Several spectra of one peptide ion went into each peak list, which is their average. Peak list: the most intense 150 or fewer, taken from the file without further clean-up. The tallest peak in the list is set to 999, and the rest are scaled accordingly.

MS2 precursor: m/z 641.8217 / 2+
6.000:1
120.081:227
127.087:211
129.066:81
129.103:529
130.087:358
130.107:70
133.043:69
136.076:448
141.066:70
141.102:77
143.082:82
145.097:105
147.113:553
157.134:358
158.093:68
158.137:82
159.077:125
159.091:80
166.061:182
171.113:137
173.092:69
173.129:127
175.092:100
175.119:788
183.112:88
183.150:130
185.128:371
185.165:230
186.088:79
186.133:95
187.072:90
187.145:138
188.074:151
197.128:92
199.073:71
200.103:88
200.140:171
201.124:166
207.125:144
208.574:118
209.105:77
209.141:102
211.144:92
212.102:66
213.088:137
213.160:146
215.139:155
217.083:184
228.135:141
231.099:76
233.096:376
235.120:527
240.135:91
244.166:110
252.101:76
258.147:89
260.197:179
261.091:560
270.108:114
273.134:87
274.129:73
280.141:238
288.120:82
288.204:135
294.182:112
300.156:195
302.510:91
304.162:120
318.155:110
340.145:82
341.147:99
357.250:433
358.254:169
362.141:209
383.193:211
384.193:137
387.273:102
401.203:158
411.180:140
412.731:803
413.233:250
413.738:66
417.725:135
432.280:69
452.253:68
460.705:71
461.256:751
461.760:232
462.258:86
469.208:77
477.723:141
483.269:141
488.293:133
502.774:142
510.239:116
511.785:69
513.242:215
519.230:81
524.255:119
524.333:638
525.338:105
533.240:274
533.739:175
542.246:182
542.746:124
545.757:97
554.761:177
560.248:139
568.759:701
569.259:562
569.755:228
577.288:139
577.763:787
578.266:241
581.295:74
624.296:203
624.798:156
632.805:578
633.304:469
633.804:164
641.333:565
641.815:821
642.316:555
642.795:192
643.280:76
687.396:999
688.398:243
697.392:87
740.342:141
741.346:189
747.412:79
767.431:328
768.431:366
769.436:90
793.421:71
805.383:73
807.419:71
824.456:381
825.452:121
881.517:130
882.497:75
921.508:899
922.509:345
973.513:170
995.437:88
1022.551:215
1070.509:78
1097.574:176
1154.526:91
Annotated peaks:
mz,ion
175.119,y(1)
288.204,y(2)
387.273,y(3)
524.333,y(4)
687.396,y(5)
824.456,y(6)
412.731,y(6)²⁺
921.508,y(7)
461.256,y(7)²⁺
1022.551,y(8)
511.785,y(8)²⁺
261.091,b(2)
362.141,b(3)
995.437,b(8)
554.761,b(9)²⁺
158.093,y(1)-NH3
502.774,y(8)-H2O²⁺
545.757,b(9)-H2O²⁺
233.096,a(2)
641.815,parent²⁺
136.076,Y immonium
413.233,y(6)²⁺ 13C
413.738,y(6)²⁺ 13C2
461.760,y(7)²⁺ 13C
462.258,y(7)²⁺ 13C2
525.338,y(4) 13C
642.316,parent²⁺ 13C
688.398,y(5) 13C
825.452,y(6) 13C
922.509,y(7) 13C
Best candidate: METPHYHVLR
Conf.: 99%
Calculated mass: 1281.6288 Da
Share of listed intensity explained: 35%
Bonds covered: 8 of 9
Protein: Ribonuclease E (rne, P21513)
Position in protein: 479-488
Order not shown by the fragments: M1-E2

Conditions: Biological source: Escherichia coli. Fragmentation technique: HCD.